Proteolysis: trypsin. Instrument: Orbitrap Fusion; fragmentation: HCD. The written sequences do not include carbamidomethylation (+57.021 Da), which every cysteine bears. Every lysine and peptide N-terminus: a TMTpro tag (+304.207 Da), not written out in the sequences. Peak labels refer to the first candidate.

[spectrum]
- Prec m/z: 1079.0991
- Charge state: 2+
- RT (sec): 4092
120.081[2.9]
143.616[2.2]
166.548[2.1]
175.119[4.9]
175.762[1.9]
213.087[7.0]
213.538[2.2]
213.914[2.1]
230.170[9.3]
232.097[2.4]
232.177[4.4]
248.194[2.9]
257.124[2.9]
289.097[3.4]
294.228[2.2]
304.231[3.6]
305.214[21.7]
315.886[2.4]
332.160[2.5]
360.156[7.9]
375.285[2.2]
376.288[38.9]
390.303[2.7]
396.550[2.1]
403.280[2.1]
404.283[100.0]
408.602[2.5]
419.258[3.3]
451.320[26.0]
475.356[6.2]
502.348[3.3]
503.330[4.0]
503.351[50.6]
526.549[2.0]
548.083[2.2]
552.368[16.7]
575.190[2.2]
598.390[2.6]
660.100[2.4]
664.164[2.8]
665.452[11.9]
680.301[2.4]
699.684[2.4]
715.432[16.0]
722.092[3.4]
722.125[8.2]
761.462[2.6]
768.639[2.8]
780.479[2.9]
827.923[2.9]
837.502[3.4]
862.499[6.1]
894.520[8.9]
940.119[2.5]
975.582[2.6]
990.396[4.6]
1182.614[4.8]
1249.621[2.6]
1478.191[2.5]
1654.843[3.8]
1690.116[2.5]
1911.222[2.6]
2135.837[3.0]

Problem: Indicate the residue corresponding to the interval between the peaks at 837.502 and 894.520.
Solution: They sit 57.018 apart, and that matches glycine (G) (residue mass 57.021).

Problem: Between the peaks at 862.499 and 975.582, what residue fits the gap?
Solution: The gap comes to 113.083. The residue that fits is leucine or isoleucine (L/I), residue mass 113.084.

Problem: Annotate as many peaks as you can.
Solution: 404.283 -> b_1; 503.351 -> b_2; 376.288 -> a_1; 451.320 -> y_1; 305.214 -> tag ion; 552.368 -> y_2; 715.432 -> b_4; 665.452 -> y_3; 894.520 -> y_6; 360.156 -> int(PDF); 213.087 -> int(PD); 475.356 -> a_2; 862.499 -> b_5; 1182.614 -> y_8; 1654.843 -> y_12; 289.097 -> int(CQ); 837.502 -> y_5; 827.923 -> y_12 2+; 120.081 -> imm. F; 780.479 -> y_4; 975.582 -> b_6

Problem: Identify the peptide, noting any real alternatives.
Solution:
#1 VVPDFICQGGDITK [0.99]

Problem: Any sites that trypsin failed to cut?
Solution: Missed sites: 0.